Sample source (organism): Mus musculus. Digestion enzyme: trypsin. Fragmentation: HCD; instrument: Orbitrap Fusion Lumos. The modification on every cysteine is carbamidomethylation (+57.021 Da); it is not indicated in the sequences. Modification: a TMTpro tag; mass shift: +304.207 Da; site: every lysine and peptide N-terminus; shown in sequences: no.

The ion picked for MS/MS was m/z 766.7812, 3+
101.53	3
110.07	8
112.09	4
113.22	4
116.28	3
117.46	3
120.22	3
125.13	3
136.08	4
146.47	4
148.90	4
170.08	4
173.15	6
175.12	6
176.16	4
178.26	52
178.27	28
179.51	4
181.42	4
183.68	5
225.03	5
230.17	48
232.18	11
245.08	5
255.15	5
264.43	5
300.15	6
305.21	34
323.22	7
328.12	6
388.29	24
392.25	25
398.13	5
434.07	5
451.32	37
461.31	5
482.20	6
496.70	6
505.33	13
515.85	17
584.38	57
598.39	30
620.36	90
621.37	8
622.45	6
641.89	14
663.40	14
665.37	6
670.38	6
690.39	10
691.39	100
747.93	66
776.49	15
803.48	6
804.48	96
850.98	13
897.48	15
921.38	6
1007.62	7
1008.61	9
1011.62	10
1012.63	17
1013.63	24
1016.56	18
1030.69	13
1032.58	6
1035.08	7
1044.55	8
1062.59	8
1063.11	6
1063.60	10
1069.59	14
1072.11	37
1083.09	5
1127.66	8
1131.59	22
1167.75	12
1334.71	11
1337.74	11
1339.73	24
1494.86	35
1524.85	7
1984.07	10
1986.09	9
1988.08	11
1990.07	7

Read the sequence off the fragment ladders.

A neutral mass of 2297.322 Da follows from the precursor at m/z 766.7812 with charge 3+.

The y series goes from the C-terminus, and its starting value is water plus a proton (19.018):
y1 451.32: +432.30 = K(+304.21)
y2 598.39: +147.07 = F
y3 1030.69: +432.30 = K(+304.21)
y4 1167.75: +137.06 = H
y 1494.86: +327.11 = residues left unassigned
From the end of the y ladder to the whole peptide (MH+): 803.47 = residues left unassigned

b-ion ladder, read starting at the N-terminus, from a single proton (1.007):
b1 392.25: +391.24 = S with the terminal +304.21
b2 505.33: +113.08 = L/I
b3 620.36: +115.03 = D
b4 691.39: +71.03 = A
b5 804.48: +113.09 = L/I
b7 1016.56: +212.08 = perhaps D + P (order unknown)
b8 1131.59: +115.03 = a gap consistent with D

The steps fix SLDAL{212.08}{115.03}HKFK, where a mass stands for residues that they leave open. Any L could be I.

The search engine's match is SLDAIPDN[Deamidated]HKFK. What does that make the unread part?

212.08 = PD (calculated 212.080)
115.03 = N[Deamidated] (calculated 115.027)
Its calculated mass is 2297.320 Da, and the precursor gives 2297.322.

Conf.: very strong, 99%
Interpreted peaks: b4 = 691.39, b5 = 804.48, b3 = 620.36, y7^2 = 747.93, y4^2 = 584.38, y1 = 451.32, y7 = 1494.86, tag ion = 305.21, y2 = 598.39, b1 = 392.25, b8 = 1131.59, b7 = 1016.56, y3^2 = 515.85, internal PDN[Deamidated]HK = 897.48, a5 = 776.49, y5^2 = 641.89, a4 = 663.40, b10^2 = 850.98, y3 = 1030.69, b2 = 505.33, y4 = 1167.75, y6-18^2 = 690.39, immonium H = 110.07, internal PDN[Deamidated]HKF = 1044.55, internal PDN[Deamidated] = 328.12, internal LDA = 300.15